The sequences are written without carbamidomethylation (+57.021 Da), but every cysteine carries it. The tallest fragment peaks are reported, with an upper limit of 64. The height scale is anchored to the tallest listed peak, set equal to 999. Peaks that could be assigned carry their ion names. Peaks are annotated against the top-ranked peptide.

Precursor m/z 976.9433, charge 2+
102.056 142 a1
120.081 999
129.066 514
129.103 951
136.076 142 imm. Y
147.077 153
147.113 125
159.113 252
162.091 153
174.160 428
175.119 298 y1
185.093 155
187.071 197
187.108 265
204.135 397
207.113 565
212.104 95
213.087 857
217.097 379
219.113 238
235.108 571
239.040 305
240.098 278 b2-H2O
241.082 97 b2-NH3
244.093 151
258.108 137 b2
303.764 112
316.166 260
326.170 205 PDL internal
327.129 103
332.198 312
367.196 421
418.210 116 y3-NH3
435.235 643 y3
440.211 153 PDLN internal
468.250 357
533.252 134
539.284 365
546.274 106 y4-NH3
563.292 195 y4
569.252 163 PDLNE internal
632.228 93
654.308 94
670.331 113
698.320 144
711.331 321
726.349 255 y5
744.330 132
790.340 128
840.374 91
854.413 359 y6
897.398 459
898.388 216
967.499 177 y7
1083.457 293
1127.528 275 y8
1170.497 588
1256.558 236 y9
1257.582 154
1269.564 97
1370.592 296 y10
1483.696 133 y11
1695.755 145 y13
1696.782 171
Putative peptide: EQPDLNECIQYQPYR 99%
Mods: only the fixed ones
Precursor mass error: -0.7 ppm
Intensity explained: 26%
Cleavages seen: 11 of 14
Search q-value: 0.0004
From protein: HL08110p (Zasp66, Q9VSN2)
Protein positions: 16-30
Neutral mass: 1951.872 Da
Residues whose order the peaks leave open: E1-Q2, P3-D4, P13-Y14

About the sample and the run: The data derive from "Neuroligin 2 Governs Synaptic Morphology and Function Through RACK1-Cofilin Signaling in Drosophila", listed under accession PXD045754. Sample from Drosophila melanogaster. Experimental condition: extract: affinity pull-down. Enzyme: trypsin. Run on Q Exactive, fragmented with HCD.